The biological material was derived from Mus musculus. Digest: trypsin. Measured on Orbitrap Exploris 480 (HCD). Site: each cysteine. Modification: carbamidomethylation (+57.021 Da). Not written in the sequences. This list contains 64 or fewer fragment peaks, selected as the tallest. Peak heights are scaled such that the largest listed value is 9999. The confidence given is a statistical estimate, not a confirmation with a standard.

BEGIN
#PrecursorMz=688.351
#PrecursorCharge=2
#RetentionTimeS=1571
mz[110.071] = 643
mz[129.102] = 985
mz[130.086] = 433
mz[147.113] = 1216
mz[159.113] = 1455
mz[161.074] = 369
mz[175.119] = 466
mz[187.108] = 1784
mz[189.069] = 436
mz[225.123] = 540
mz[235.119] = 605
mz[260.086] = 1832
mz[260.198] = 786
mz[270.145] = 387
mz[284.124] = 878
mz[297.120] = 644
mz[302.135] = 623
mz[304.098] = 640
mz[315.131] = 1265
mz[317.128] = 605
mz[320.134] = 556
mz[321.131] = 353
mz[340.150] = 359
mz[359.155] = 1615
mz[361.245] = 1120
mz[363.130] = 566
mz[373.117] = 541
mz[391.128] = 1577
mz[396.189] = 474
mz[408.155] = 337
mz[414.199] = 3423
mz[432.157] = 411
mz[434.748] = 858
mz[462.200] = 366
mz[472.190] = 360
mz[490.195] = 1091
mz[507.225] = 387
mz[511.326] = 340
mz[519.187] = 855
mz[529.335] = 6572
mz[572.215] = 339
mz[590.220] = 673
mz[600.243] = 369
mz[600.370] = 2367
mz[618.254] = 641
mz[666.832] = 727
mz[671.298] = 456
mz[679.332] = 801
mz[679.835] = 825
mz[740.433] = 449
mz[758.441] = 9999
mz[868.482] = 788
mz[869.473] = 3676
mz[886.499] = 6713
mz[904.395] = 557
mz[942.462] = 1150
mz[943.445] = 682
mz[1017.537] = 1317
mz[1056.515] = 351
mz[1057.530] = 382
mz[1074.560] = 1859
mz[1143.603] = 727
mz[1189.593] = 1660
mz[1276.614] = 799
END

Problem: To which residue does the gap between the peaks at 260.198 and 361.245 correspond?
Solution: The spacing comes out at 101.047. That corresponds to threonine (T), residue mass 101.048.

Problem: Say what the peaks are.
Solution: 147.113 [y1] | 260.198 [y2] | 361.245 [y3] | 529.335 [y5] | 600.370 [y6] | 758.441 [y8] | 886.499 [y9] | 1017.537 [y10] | 1074.560 [y11] | 1189.593 [y12] | 1276.614 [y13] | 187.108 [b2] | 302.135 [b3] | 359.155 [b4] | 490.195 [b5] | 618.254 [b6] | 129.102 [y1-H2O] | 130.086 [y1-NH3] | 511.326 [y5-H2O] | 740.433 [y8-H2O] | 868.482 [y9-H2O] | 869.473 [y9-NH3] | 434.748 [y9-H2O 2+] | 1057.530 [y11-NH3] | 284.124 [b3-H2O] | 472.190 [b5-H2O] | 600.243 [b6-H2O] | 159.113 [a2] | 462.200 [a5] | 679.835 [precursor-NH3 2+] | 161.074 [int(GM-CO)] | 189.069 [int(GM)] | 260.086 [int(SDG)] | 270.145 [int(PAT)] | 304.098 [int(DGM)] | 317.128 [int(GMQ)] | 391.128 [int(SDGM)] | 432.157 [int(DGMQ)]

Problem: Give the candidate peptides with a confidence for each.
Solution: VSDGMQASAPATLK (prob. 0.99)

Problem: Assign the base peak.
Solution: m/z 758.441 is y8: the last 8 residues (ASAPATLK), charge 1+.